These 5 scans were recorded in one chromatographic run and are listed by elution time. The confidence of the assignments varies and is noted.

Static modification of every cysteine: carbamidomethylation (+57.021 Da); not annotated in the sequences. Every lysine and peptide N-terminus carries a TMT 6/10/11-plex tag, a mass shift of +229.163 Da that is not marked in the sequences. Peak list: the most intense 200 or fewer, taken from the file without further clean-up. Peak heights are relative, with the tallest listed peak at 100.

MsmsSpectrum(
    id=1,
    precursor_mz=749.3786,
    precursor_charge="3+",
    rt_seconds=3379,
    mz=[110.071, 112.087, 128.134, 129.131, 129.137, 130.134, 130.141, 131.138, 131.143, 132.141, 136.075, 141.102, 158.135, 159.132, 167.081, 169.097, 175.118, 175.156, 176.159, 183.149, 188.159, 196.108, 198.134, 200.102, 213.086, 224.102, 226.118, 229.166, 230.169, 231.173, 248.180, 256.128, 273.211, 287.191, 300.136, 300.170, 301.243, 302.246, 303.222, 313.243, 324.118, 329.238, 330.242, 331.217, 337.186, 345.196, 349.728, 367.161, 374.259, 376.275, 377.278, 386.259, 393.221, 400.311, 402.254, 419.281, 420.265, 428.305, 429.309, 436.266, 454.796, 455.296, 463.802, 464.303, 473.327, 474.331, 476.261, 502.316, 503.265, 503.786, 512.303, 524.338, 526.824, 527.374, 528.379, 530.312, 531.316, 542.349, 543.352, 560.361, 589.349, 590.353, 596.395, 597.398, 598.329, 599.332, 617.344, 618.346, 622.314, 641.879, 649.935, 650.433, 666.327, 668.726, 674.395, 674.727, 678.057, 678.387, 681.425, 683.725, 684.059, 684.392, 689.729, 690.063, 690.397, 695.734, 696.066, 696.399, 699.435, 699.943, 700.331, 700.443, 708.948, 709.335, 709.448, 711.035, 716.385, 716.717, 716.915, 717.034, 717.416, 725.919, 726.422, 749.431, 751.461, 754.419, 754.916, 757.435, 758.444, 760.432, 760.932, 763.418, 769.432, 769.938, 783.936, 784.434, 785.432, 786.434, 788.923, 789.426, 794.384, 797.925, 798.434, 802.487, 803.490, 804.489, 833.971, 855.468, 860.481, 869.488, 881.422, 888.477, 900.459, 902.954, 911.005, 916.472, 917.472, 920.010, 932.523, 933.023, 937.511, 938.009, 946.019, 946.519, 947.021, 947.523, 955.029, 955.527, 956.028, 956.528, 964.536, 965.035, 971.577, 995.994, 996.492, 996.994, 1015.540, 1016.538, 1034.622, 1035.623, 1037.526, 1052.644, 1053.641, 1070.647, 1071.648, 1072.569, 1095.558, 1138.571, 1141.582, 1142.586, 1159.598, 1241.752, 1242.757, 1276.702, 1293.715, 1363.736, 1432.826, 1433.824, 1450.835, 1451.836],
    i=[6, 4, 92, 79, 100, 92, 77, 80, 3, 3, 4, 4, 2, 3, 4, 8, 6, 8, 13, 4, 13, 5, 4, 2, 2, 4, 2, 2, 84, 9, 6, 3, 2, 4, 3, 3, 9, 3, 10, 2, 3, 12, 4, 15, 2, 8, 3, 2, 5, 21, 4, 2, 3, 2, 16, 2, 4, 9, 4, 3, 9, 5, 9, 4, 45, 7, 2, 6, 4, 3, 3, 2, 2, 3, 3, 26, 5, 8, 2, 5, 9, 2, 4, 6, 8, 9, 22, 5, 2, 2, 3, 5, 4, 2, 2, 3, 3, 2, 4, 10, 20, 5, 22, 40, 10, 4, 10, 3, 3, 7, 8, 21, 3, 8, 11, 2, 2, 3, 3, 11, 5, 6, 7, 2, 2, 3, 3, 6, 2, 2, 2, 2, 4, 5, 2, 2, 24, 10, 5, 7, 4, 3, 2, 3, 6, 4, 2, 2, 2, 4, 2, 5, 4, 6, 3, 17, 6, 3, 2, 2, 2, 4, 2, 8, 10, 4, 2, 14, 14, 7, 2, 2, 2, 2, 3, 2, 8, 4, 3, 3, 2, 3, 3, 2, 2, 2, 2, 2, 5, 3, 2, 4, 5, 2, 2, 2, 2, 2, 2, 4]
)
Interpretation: TAQSPAMVGS[Phospho]PIRS[Phospho]PK selected as M+1
Est. probability: 99%
Peak identities: immonium R-NH3 at 112.087; reporter at 128.134; reporter at 129.131; reporter at 129.137; reporter at 130.134; reporter at 130.141; reporter at 131.138; reporter at 131.143; reporter M+1 at 132.141; tag ion at 230.169; tag ion M+1 at 231.173; internal SPA at 256.128; internal PAM at 300.136; a1 at 303.222; b1 at 331.217; y4-H3PO4++ at 349.728; a2 at 374.259; y1 at 376.275; y1 M+1 at 377.278; b2 at 402.254; y6-H3PO4++ at 454.796; y6-H3PO4++ M+1 at 455.296; y2 at 473.327; y2 M+1 at 474.331; a3 at 502.316; y6++ at 503.786; b3-H2O at 512.303; b3 at 530.312; b3 M+1 at 531.316; y3-H3PO4 at 542.349; y3-H3PO4 M+1 at 543.352; a4 at 589.349; a4 M+1 at 590.353; b4-H2O at 599.332; b4 at 617.344; b4 M+1 at 618.346; y3-H2O at 622.314; p-H3PO4+++ at 716.385; p-H3PO4+++ M+1 at 716.717; b13-H3PO4++ at 754.419; b13-H3PO4++ M+1 at 754.916; a6 at 757.435; a6 M+1 at 758.444; b6 at 785.432; b6 M+1 at 786.434; a7 at 888.477; b7 at 916.472; b7 M+1 at 917.472; b8 at 1015.540; b8 M+1 at 1016.538; b9 at 1072.569; b10-H3PO4 at 1141.582; b10-H3PO4 M+1 at 1142.586

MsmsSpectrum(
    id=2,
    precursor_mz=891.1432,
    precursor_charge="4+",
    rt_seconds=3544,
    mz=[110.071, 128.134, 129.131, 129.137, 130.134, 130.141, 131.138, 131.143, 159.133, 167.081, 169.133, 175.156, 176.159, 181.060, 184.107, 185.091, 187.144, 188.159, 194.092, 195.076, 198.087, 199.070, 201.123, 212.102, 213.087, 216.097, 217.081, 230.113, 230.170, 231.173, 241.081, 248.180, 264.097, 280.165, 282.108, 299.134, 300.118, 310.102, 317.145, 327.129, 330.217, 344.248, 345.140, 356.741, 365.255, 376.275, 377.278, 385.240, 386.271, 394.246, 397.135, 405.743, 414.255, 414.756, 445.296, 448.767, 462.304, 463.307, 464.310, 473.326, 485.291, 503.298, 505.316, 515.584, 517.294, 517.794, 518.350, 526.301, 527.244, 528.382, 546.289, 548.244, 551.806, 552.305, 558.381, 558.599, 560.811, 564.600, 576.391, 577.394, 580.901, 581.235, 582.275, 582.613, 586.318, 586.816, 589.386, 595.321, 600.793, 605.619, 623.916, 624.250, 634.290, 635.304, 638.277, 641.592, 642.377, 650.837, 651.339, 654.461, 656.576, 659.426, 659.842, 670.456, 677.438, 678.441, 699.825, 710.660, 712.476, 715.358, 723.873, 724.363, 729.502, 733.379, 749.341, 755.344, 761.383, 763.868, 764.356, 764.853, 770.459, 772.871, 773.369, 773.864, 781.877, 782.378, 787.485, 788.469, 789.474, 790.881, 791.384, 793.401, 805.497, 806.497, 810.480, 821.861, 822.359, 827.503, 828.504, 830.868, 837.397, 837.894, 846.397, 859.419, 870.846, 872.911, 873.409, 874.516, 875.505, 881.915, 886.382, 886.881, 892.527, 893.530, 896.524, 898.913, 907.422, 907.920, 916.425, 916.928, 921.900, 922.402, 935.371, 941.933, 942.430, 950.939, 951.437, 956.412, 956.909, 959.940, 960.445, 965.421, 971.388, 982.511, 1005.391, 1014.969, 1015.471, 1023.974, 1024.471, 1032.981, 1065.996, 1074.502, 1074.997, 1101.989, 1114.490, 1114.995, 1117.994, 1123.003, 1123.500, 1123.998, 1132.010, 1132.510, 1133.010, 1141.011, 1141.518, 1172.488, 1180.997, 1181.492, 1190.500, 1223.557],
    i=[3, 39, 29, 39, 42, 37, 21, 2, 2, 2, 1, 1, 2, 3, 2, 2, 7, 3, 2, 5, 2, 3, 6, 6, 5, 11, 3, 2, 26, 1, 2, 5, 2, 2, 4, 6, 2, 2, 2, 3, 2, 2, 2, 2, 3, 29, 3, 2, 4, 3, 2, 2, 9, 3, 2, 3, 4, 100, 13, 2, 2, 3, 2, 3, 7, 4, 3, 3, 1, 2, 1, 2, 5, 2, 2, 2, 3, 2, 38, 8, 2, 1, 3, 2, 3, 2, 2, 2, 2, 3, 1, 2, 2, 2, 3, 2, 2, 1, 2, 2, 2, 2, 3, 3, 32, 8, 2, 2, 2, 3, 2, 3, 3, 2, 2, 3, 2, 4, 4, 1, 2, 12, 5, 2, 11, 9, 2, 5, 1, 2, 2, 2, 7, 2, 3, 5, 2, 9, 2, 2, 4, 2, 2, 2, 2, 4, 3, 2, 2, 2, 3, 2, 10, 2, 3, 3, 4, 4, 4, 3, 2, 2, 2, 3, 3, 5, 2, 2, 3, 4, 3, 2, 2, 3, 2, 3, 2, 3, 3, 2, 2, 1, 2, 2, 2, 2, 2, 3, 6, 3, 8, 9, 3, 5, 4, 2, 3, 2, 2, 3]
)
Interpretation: RGLRDS[Phospho]HSSEEDEASS[Phospho]QTDLS[Phospho]QTISK
Est. probability: 15%
Close rivals: RGLRDS[Phospho]HSSEEDEAS[Phospho]SQTDLS[Phospho]QTISK 15%; RGLRDS[Phospho]HSSEEDEASS[Phospho]QT[Phospho]DLSQTISK 15%; RGLRDS[Phospho]HSSEEDEAS[Phospho]SQT[Phospho]DLSQTISK 15%
Peak identities for the leading candidate: immonium H at 110.071; reporter at 128.134; reporter at 129.131; reporter at 129.137; reporter at 130.134; reporter at 130.141; reporter at 131.138; reporter at 131.143; internal SE-H2O at 199.070; internal IS at 201.123; internal QT-H2O at 212.102; internal SE at 217.081; internal QT at 230.113; tag ion at 230.170; tag ion M+1 at 231.173; internal QTD-H2O at 327.129; y4-H2O++ at 330.217; internal QTD at 345.140; b4++ at 356.741; y1 at 376.275; y1 M+1 at 377.278; b1 at 386.271; y5-H2O++ at 394.246; b5-NH3++ at 405.743; b5++ at 414.255; b5++ M+1 at 414.756; y2-H2O at 445.296; b6-H3PO4++ at 448.767; y2 at 463.307; y2 M+1 at 464.310; b7-H3PO4++ at 517.294; b7-H3PO4++ M+1 at 517.794; a3 at 528.382; y3-H2O at 558.381; b8-H3PO4++ at 560.811; y3 at 576.391; y3 M+1 at 577.394; b8-H2O++ at 600.793; y4-H2O at 659.426; y4 at 677.438; y4 M+1 at 678.441; b4 at 712.476; y10++ at 715.358; y5-H2O at 787.485; y5-NH3 at 788.469; y5-NH3 M+1 at 789.474; b12-H3PO4++ at 790.881; b12-H3PO4++ M+1 at 791.384; y5 at 805.497; y5 M+1 at 806.497; b5-NH3 at 810.480; b5 at 827.503; b5 M+1 at 828.504; b12-H2O++ at 830.868; y6-H3PO4 at 874.516; b6-H3PO4 at 896.524; y15-H3PO4++ at 950.939; y15-H3PO4++ M+1 at 951.437; y18-H3PO4++ at 1123.500; y18-H3PO4++ M+1 at 1123.998; y18++ at 1172.488

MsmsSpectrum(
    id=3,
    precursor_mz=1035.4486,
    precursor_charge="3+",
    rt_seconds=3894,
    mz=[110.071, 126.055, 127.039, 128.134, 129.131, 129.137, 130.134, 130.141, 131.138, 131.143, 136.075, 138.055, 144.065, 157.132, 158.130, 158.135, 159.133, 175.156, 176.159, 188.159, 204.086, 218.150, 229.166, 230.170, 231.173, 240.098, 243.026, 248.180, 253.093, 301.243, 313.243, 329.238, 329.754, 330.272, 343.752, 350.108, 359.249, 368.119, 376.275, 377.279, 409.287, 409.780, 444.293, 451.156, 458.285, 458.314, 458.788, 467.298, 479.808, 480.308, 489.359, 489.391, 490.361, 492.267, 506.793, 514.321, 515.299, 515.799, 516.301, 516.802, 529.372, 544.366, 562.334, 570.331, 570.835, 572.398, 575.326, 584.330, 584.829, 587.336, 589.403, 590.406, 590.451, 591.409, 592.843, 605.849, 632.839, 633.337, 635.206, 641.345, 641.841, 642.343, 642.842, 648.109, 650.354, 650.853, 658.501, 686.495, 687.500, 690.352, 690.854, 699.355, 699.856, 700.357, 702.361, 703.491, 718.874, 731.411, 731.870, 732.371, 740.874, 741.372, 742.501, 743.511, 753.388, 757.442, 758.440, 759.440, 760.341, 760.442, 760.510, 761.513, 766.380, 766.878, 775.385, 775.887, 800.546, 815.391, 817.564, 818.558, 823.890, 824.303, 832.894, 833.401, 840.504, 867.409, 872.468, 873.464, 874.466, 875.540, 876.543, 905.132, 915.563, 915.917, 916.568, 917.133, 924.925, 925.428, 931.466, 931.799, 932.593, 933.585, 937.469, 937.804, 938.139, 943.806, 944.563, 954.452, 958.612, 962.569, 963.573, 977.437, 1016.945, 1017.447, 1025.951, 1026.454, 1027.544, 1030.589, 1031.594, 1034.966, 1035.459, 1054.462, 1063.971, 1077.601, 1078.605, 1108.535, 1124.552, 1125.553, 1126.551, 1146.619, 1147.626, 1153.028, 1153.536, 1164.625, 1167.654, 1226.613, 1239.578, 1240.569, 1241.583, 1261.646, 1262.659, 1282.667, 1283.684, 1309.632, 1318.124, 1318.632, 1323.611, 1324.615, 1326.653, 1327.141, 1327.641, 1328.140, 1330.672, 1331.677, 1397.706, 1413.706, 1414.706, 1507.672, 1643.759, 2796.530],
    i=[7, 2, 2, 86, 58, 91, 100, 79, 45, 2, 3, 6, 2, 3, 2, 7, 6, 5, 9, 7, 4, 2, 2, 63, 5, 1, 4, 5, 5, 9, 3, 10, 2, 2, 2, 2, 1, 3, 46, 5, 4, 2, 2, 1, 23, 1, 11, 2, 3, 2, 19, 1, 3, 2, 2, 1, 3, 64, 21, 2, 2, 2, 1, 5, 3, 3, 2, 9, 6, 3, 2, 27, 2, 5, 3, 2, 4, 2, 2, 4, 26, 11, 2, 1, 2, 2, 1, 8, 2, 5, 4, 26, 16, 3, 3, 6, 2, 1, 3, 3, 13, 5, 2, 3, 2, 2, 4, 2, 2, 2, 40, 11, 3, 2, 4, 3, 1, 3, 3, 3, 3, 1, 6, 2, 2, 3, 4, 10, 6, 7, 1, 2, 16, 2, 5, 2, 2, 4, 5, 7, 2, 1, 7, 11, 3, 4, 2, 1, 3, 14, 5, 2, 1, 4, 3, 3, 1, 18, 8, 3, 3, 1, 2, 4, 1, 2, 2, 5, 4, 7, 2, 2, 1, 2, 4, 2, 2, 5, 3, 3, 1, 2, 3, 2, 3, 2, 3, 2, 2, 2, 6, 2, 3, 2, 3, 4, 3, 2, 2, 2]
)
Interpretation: VKGGDDHDDT[Phospho]S[Phospho]DS[Phospho]DSDGLTLK
Est. probability: 99%
Peak identities: immonium H at 110.071; reporter at 128.134; reporter at 129.131; reporter at 129.137; reporter at 130.134; reporter at 130.141; reporter at 131.138; reporter at 131.143; tag ion at 230.170; tag ion M+1 at 231.173; internal DH at 253.093; a1 at 301.243; b1 at 329.238; b2++ at 343.752; y1-NH3 at 359.249; internal DDH at 368.119; y1 at 376.275; y1 M+1 at 377.279; b5++ at 458.285; b5++ M+1 at 458.788; y2 at 489.359; y2 M+1 at 490.361; b6-H2O++ at 506.793; b6++ at 515.799; b6++ M+1 at 516.301; b6++ M+2 at 516.802; y3-H2O at 572.398; b7-H2O++ at 575.326; b7++ at 584.330; b7++ M+1 at 584.829; internal KGGD at 587.336; y3 at 590.406; y3 M+1 at 591.409; b8-H2O++ at 632.839; b8-H2O++ M+1 at 633.337; b8++ at 641.841; b8++ M+1 at 642.343; b8++ M+2 at 642.842; a2 at 658.501; b2 at 686.495; b2 M+1 at 687.500; b9-H2O++ at 690.352; b9-H2O++ M+1 at 690.854; b9++ at 699.355; b9++ M+1 at 699.856; b9++ M+2 at 700.357; y4 at 703.491; b10-H3PO4++ at 740.874; b10-H3PO4++ M+1 at 741.372; y5-H2O at 742.501; b3 at 743.511; y5 at 760.510; y5 M+1 at 761.513; b4 at 800.546; y6 at 875.540; y6 M+1 at 876.543; b5 at 915.563; b5 M+1 at 916.568; y7-H2O at 944.563; y7 at 962.569; y7 M+1 at 963.573; b6 at 1030.589; b6 M+1 at 1031.594; y8 at 1077.601; y8 M+1 at 1078.605; y9-H3PO4 at 1146.619; y9-H3PO4 M+1 at 1147.626; b7 at 1167.654; y10-H3PO4 at 1261.646; y10-H3PO4 M+1 at 1262.659; b8 at 1282.667; b9 at 1397.706

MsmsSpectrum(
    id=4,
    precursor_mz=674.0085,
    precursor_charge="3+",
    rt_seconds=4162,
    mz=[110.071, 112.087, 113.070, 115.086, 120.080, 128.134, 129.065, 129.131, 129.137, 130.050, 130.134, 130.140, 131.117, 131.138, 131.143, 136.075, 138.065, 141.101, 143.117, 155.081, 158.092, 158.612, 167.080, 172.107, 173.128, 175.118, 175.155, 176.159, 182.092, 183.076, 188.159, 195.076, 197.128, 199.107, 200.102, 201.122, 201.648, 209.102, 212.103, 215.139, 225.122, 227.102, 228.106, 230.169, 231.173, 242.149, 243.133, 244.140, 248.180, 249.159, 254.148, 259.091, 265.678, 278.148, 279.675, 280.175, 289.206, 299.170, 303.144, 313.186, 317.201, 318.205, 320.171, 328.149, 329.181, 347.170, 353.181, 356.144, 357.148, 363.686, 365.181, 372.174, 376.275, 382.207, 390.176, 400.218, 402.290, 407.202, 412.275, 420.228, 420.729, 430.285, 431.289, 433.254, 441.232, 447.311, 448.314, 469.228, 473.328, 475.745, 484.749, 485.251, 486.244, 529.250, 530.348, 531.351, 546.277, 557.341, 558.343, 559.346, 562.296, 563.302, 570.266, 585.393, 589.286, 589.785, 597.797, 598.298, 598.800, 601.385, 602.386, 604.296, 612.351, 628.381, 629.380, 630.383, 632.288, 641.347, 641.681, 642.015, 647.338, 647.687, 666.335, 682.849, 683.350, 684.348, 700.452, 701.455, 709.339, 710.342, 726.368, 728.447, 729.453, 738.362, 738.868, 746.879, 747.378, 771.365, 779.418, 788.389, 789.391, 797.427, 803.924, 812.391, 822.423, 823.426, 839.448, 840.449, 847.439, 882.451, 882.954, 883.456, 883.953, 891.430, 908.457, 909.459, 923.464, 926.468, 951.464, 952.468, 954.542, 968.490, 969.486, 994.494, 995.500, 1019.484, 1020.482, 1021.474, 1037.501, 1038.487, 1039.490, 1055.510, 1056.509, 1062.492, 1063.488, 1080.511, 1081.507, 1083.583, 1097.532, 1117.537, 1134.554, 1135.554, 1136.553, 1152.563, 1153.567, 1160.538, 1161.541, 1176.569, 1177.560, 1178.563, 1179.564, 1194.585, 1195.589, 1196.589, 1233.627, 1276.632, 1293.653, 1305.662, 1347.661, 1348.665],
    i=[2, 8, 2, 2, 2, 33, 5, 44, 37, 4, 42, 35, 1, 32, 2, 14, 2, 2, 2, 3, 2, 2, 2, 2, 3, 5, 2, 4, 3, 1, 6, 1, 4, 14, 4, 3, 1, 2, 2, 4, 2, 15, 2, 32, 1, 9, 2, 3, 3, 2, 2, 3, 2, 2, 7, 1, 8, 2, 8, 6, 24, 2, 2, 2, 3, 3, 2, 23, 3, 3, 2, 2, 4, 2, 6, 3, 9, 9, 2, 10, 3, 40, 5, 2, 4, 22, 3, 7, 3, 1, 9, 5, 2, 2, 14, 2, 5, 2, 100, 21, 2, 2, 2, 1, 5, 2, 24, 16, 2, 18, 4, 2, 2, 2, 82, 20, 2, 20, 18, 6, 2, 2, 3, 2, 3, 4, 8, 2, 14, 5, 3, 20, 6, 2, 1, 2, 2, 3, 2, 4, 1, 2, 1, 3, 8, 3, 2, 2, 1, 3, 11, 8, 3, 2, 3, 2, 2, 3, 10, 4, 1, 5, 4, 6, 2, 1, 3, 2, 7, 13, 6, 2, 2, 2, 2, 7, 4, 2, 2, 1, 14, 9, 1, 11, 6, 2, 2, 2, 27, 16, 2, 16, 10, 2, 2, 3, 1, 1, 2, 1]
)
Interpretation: SLQAVPEEIYRYS[Phospho]R
Est. probability: 65%
Peak identities: immonium R-NH3 at 112.087; reporter at 128.134; reporter at 129.131; reporter at 129.137; reporter at 130.134; reporter at 130.140; reporter at 131.138; reporter at 131.143; immonium Y at 136.075; y1-NH3 at 158.092; internal QA-CO at 172.107; y1 at 175.118; internal VP at 197.128; internal PE-CO at 199.107; internal QA at 200.102; internal EI-CO at 215.139; internal EI-H2O at 225.122; internal PE at 227.102; internal PE M+1 at 228.106; tag ion at 230.169; tag ion M+1 at 231.173; internal LQ at 242.149; internal EI at 243.133; y2-H3PO4 at 244.140; internal EE at 259.091; a1 at 289.206; internal QAV at 299.170; internal LQA at 313.186; b1 at 317.201; b1 M+1 at 318.205; internal YR at 320.171; internal PEE at 356.144; internal PEE M+1 at 357.148; y5-H3PO4++ at 363.686; internal EEI at 372.174; a2 at 402.290; y3-H3PO4 at 407.202; b2-H2O at 412.275; y6-H3PO4++ at 420.228; y6-H3PO4++ M+1 at 420.729; b2 at 430.285; b2 M+1 at 431.289; internal IYR at 433.254; internal PEEI at 469.228; y7-H3PO4++ at 484.749; y7-H3PO4++ M+1 at 485.251; a3 at 530.348; a3 M+1 at 531.351; b3 at 558.343; b3 M+1 at 559.346; internal EIYR at 562.296; y4-H3PO4 at 563.302; y9-H3PO4++ at 597.797; y9-H3PO4++ M+1 at 598.298; y9-H3PO4++ M+2 at 598.800; a4 at 601.385; a4 M+1 at 602.386; b4-NH3 at 612.351; b4 at 629.380; b4 M+1 at 630.383; internal PEEIY at 632.288; p-H3PO4+++ at 641.347; p-H3PO4+++ M+1 at 641.681; p-H3PO4+++ M+2 at 642.015; y11-H3PO4++ at 682.849; y11-H3PO4++ M+1 at 683.350; a5 at 700.452; a5 M+1 at 701.455; y5-H3PO4 at 726.368; b5 at 728.447; b5 M+1 at 729.453; y12-H3PO4++ at 746.879; y12-H3PO4++ M+1 at 747.378; internal PEEIYR at 788.389; internal PEEIYR M+1 at 789.391; y6-H3PO4 at 839.448; y6-H3PO4 M+1 at 840.449; b7 at 954.542; y7-H3PO4 at 968.490; y7-H3PO4 M+1 at 969.486; b8 at 1083.583; y8-H3PO4 at 1097.532; y9-H3PO4 at 1194.585; y9-H3PO4 M+1 at 1195.589; y9-H3PO4 M+2 at 1196.589; y10-H3PO4 at 1293.653

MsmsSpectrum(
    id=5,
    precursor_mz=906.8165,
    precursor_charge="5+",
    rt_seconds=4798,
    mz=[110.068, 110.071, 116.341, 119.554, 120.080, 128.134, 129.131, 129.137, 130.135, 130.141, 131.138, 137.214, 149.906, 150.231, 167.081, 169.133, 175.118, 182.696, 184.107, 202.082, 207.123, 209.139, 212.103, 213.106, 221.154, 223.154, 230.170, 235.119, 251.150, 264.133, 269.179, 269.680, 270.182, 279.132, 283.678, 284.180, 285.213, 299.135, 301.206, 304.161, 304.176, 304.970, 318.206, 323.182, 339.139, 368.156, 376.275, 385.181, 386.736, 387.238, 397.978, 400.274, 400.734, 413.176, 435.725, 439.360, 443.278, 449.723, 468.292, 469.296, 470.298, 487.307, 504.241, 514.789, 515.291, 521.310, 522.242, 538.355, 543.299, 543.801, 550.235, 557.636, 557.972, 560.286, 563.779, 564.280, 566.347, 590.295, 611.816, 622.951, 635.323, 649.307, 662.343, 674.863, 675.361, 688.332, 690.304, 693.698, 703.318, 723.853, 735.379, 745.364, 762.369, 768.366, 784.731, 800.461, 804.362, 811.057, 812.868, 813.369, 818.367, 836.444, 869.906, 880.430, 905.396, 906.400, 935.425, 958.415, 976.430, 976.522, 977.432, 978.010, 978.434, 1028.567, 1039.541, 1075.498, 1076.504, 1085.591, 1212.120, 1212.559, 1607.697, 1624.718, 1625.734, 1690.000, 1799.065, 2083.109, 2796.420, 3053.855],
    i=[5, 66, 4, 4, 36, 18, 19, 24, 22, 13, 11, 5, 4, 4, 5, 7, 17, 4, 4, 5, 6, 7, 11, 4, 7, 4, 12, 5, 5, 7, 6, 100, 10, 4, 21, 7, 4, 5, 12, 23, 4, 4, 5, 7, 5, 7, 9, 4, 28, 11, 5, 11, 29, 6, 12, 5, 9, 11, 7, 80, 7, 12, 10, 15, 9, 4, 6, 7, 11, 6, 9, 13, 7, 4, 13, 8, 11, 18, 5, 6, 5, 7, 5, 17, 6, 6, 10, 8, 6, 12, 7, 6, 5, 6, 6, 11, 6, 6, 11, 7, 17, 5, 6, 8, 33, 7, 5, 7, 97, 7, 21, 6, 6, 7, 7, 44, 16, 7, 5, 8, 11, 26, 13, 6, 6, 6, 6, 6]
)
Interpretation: AVS[Phospho]PPHLDGPPS[Phospho]PRS[Phospho]PVIGSEVFLPNSNHVASGAGEAEER
Est. probability: 65%
Close rivals: AVS[Phospho]PPHLDGPPS[Phospho]PRSPVIGS[Phospho]EVFLPNSNHVASGAGEAEER 15%
Peak identities for the leading candidate: immonium H at 110.071; immonium F at 120.080; reporter at 128.134; reporter at 129.131; reporter at 129.137; reporter at 130.135; reporter at 130.141; reporter at 131.138; y1 at 175.118; internal PN-CO at 184.107; internal NS at 202.082; internal PH-CO at 207.123; internal PN at 212.103; internal HL-CO at 223.154; tag ion at 230.170; internal PH at 235.119; internal HL at 251.150; internal VIG at 270.182; internal PNS at 299.135; b1 at 301.206; y2 at 304.161; internal SNH at 339.139; b2 at 400.274; b6-H3PO4++ at 400.734; internal PNSN at 413.176; b6++ at 449.723; b3-H3PO4 at 469.296; b3-H3PO4 M+1 at 470.298; y4 at 504.241; b8-H3PO4++ at 514.789; b8-H3PO4++ M+1 at 515.291; b9-H3PO4++ at 543.299; b9-H3PO4++ M+1 at 543.801; internal PNSNH at 550.235; b8++ at 563.779; b8++ M+1 at 564.280; b4-H3PO4 at 566.347; internal PNSNHV at 649.307; y6 at 690.304; b12-H3PO4++ at 723.853; b6-H3PO4 at 800.461; y16-NH3++ at 804.362; y16++ at 812.868; y16++ M+1 at 813.369; y8 at 818.367; b6-H2O at 880.430; y10-H2O at 958.415; y10 at 976.430; y10 M+1 at 977.432; y10 M+2 at 978.434; b8-H3PO4 at 1028.567; y11 at 1075.498; y11 M+1 at 1076.504; b9-H3PO4 at 1085.591; y12 at 1212.559; y16-NH3 at 1607.697; y16 at 1624.718; y16 M+1 at 1625.734

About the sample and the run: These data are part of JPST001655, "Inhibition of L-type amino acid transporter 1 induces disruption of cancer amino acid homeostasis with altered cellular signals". The sample derives from Homo sapiens. Tryptic phosphopeptides enriched by Fe(III)-IMAC, TMT 10-plex labeled, mixed, high pH C18 fractionated; nano LC-MS/MS on Q Exactive, MS2-based TMT quantitation. Conditions of this sample: material: biliary tract cancer cells; strain: KKU-213; time: 30 min; extract: Fe(III)-IMAC phosphopeptide enrichment. Digestion was done with trypsin. MS instrument: Q Exactive.